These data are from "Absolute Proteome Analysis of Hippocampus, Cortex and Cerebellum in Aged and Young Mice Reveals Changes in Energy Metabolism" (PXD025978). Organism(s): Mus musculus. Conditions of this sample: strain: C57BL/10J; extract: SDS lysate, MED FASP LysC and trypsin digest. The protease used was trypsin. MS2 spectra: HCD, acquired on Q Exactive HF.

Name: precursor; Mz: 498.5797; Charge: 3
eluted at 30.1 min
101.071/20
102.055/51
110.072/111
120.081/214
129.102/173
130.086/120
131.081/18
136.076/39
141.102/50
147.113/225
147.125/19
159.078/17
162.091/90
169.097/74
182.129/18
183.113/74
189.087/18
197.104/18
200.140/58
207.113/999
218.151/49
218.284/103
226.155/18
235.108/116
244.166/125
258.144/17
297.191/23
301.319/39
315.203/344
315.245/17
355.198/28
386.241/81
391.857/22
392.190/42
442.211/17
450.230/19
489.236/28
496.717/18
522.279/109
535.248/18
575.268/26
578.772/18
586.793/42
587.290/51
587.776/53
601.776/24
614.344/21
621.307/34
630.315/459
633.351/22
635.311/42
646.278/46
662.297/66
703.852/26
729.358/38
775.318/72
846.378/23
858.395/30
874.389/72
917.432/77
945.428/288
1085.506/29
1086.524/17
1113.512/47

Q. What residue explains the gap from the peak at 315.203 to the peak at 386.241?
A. A difference of 71.038 is observed; it matches alanine (A), residue mass 71.037.

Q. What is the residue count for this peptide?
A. A total of 14 residues.

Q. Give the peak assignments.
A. 147.11 -> y1 +K; 218.15 -> y2 +A; 315.20 -> y3 +P; 386.24 -> y4 +A; 614.34 -> y6 +EV; 522.28 -> y10++; 586.79 -> y11++ +E; 630.32 -> y12++ +S; 703.85 -> y13++ +F; 235.11 -> b2 +SF; 129.10 -> y1-H2O; 130.09 -> y1-NH3; 200.14 -> y2-H2O; 297.19 -> y3-H2O; 621.31 -> y12-H2O++; 207.11 -> a2; 141.10 -> int. AP-CO; 169.10 -> int. AP; 102.06 -> imm(E); 120.08 -> imm(F); 587.29 -> y11++ 13C

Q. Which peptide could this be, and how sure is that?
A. SFSESRADEVAPAK (secure, 99%)

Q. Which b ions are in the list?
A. b2.